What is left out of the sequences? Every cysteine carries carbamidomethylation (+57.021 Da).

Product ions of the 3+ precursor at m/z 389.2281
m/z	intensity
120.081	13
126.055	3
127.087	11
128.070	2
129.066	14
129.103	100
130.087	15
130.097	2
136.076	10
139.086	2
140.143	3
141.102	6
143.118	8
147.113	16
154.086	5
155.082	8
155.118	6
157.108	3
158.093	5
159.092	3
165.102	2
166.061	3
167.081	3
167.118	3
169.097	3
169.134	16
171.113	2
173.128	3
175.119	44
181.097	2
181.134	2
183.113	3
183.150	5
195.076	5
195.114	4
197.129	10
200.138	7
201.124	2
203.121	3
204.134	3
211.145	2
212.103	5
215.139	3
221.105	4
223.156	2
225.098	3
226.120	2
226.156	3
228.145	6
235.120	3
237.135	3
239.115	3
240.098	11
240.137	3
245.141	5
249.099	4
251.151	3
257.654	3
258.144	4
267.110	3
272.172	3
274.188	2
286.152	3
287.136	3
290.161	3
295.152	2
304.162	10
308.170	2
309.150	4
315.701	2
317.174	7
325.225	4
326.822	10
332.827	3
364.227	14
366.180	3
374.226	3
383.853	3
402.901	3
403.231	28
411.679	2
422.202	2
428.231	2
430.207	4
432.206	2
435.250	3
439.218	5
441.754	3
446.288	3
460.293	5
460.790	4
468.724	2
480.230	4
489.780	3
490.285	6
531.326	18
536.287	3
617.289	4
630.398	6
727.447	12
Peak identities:
157.108 y1-H2O
158.093 y1-NH3
175.119 y1
212.103 a2
240.098 b2
257.654 y4-NH3^2
286.152 y2-H2O
287.136 y2-NH3
304.162 y2
315.701 y5^2
325.225 internal KPV
364.227 y6^2
403.231 y3
422.202 b4-NH3
531.326 y4
536.287 b5
630.398 y5
727.447 y6
Best hit: [-17.0265]-QQAKPVKVER (prob. 0.99)
Modifications: cyclisation to pyroglutamate on the N-terminus | Molecular formula: C51H88N16O15 | Calculated monoisotopic mass: 1164.6615 Da | Precursor error: +0.8 ppm | Intensity explained: 27% | Cleavages seen: 7 of 9 | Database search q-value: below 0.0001 | Protein match: Hepatoma-derived growth factor-related protein 2 (HDGFL2, Q7Z4V5) | Location: 440-449 | Residues whose order the peaks leave open: Q1-Q2, A3-K4

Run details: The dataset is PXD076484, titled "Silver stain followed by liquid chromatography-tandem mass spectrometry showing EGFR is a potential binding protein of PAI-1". Sample species: Homo sapiens. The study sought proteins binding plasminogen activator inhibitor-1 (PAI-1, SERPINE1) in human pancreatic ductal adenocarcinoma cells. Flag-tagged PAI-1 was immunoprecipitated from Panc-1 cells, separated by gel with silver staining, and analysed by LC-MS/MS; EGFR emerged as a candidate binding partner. Sample details: strain: Panc-1; material: pancreatic ductal adenocarcinoma cells; treatment: pull-down with bait Flag-PAI-1; extract: anti-Flag immunoprecipitate. The proteins underwent trypsin digestion. Instrument: Q Exactive Plus, HCD.